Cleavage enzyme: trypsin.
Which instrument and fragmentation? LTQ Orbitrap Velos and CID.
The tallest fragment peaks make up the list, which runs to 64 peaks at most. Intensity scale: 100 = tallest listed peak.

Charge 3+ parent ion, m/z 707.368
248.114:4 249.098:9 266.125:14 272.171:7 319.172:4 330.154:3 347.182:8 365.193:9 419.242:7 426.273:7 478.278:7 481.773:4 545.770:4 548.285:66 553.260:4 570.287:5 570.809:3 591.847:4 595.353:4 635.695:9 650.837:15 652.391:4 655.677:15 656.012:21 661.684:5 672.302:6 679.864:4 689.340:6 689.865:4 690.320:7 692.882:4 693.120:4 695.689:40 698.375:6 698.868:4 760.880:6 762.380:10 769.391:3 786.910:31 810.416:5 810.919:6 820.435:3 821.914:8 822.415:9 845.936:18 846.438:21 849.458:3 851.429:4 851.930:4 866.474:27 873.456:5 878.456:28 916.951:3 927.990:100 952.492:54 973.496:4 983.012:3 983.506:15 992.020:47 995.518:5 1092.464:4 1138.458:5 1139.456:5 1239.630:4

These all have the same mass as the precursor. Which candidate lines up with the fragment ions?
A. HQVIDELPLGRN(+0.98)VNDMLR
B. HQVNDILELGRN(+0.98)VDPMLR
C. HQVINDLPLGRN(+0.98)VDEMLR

Candidate C, HQVINDLPLGRN(+0.98)VDEMLR. Matched b and y ions: 11 for A, 11 for B and 18 for C.

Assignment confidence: 0.98
Peak annotations: {"248.114": "b2-H2O", "249.098": "b2-NH3", "266.125": "b2", "347.182": "b3-H2O", "365.193": "b3", "419.242": "y3", "478.278": "b4", "545.770": "y9++", "548.285": "y4", "650.837": "y11++", "661.684": "y17+++", "679.864": "b12++", "689.340": "b6-H2O", "690.320": "b6-NH3", "698.375": "y12-H2O++", "698.868": "y12-NH3++", "762.380": "y6", "786.910": "b14++", "820.435": "b7", "821.914": "y14++", "822.415": "y14++ iso1", "851.429": "b15++", "851.930": "b15++ iso1", "878.456": "y15++", "916.951": "b16++", "927.990": "y16++", "973.496": "b17++", "983.012": "y17-H2O++", "983.506": "y17-NH3++", "992.020": "y17++"}